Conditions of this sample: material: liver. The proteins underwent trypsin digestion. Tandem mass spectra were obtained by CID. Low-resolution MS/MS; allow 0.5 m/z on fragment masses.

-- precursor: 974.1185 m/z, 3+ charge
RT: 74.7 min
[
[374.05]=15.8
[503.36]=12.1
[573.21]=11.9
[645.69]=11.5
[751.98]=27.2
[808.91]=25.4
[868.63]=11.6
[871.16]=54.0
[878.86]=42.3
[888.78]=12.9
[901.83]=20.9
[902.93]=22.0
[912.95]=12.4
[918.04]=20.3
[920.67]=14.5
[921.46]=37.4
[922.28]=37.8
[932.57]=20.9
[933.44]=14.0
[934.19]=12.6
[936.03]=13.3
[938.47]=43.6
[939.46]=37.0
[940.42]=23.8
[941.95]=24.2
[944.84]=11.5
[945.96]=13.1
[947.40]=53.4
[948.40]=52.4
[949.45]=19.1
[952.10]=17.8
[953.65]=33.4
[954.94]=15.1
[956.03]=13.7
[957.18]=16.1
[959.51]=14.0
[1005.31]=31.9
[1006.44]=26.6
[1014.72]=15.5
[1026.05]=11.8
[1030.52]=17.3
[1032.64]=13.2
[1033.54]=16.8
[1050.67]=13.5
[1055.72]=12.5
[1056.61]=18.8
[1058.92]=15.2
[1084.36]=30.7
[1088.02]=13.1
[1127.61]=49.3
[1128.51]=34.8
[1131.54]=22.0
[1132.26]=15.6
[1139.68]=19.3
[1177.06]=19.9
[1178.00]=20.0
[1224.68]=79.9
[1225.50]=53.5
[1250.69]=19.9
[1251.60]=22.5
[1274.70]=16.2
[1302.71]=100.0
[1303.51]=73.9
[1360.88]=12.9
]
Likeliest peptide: (+57.02)-C(+57.02)VGVGESDGSIWNPDGIDPKELEDFK, probability 0.65
Observed mass: 2919.334 Da
Ions assigned: 1302.71 (y24 2+); 1224.68 (y22 2+); 1005.31 (b10 or y8); 751.98 (y13 2+); 808.91 (y14 2+); 1131.54 (y20 2+); 901.83 (y15 2+ or y25 3+); 1030.52 (y18 2+); 374.05 (b3); 1088.02 (y19 2+); 503.36 (y8 2+ or b10 2+)